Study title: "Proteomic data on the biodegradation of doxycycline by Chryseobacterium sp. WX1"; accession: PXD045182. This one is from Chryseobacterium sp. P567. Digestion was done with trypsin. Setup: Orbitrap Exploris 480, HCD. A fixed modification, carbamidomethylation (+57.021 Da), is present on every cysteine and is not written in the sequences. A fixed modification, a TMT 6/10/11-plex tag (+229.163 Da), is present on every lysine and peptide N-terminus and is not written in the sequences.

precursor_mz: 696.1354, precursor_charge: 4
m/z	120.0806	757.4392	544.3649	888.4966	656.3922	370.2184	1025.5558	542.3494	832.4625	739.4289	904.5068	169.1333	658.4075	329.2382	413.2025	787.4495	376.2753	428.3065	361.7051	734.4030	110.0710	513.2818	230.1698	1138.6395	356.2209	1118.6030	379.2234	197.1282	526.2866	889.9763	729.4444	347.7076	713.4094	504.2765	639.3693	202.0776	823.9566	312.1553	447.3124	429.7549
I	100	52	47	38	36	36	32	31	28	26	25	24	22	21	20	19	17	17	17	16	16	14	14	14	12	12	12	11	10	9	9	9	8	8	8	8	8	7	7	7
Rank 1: VVNNTFVDPVTDILHTENPAK, 0.99
Modifications: only the fixed ones
Elemental formula: C119[13C]8H203N29[15N]2O38
Mass error: +0.4 ppm
Matched intensity: 87%
Backbone bonds with an ion: 17 of 20
Source protein: Phosphoribosylformylglycinamidine synthase (EU348_03130, A0A411DIW3)
Observed mass: 2780.512 Da
Order not shown by the fragments: P9-V10, T11-I13
Peak assignments:
- 120.0806: immonium F
- 757.4392: b5+
- 544.3649: y3+
- 888.4966: y6+
- 656.3922: b4+
- 1025.5558: y7+
- 542.3494: b3+
- 832.4625: y13++
- 739.4289: b5-H2O+
- 904.5068: b6+
- 169.1333: internal-PV-CO
- 658.4075: y4+
- 329.2382: b1+
- 413.2025: internal-DPVT
- 787.4495: y5+
- 376.2753: y1+
- 428.3065: b2+
- 734.4030: y11++
- 110.0710: immonium H
- 513.2818: y7++
- 230.1698: intact tag
- 1138.6395: y8+
- 1118.6030: b8+
- 197.1282: internal-PV
- 526.2866: internal-PVTDI
- 889.9763: y14++
- 729.4444: a5+
- 504.2765: y7-H2O++
- 639.3693: b4-NH3+
- 823.9566: y13-NH3++
- 312.1553: internal-VDP
- 447.3124: y2+